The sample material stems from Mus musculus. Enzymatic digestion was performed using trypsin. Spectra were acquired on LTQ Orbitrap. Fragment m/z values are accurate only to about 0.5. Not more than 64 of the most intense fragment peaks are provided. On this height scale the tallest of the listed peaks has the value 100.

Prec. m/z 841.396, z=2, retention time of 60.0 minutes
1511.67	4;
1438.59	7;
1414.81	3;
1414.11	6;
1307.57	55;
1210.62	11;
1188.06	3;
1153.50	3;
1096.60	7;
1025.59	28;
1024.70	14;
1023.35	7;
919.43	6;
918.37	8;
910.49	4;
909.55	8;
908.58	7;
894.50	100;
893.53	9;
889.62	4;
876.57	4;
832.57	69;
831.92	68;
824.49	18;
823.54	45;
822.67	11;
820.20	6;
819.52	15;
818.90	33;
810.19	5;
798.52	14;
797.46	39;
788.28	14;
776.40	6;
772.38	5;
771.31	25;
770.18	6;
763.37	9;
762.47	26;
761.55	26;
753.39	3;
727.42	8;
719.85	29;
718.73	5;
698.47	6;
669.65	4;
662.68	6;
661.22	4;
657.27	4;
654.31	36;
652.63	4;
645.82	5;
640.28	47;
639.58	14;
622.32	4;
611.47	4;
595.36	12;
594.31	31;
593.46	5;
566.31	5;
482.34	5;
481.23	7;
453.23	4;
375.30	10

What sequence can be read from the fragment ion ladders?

Precursor (2+) at m/z 841.396: neutral mass 1680.777 Da.

The y ions, taken from the C-terminus, build up from water plus a proton (19.018):
y? 482.34: +463.32 = a gap (residues unknown)
y? 611.47: +129.13 = E
y? 698.47: +87.00 = S
y? 797.46: +98.99 = V
y? 894.50: +97.04 = P
y? 1025.59: +131.09 = M
y? 1096.60: +71.01 = A
y? 1210.62: +114.02 = N
y? 1307.57: +96.95 = P
y? 1438.59: +131.02 = M
Gap from the last y ion to MH+: 243.19 = tentatively D + K/Q, or E + N, or G + W, or R + S, order unknown

b series | from N-terminus | start H+ (1.007):
b? 375.30: +374.29 = a gap (residues unknown)
b? 657.27: +281.97 = a gap (residues unknown)
b? 788.28: +131.01 = M

These singly charged ions give only part of the sequence: <243.19>MPNAMPVSE<463.32>.

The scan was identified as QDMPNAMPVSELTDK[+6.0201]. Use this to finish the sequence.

- QD: calculated 243.086, observed 243.19
- LTDK[+6.0201]: calculated 463.274, observed 463.32
Whole peptide: calculated 1680.779 Da, measured 1680.777.

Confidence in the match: 99%
Ions assigned: 482.34 -> y4, 611.47 -> y5, 698.47 -> y6, 797.46 -> y7, 894.50 -> y8, 1025.59 -> y9, 1096.60 -> y10, 1210.62 -> y11, 1307.57 -> y12, 654.31 -> y12^2+, 1438.59 -> y13, 719.85 -> y13^2+, 375.30 -> b3, 657.27 -> b6, 788.28 -> b7, 594.31 -> y5-17, 876.57 -> y8-18, 640.28 -> b6-17, 771.31 -> b7-17, 1511.67 -> b14-18, 832.57 -> precursor-18^2+, 595.36 -> y5-17 isotope, 772.38 -> b7-17 isotope, 798.52 -> y7 isotope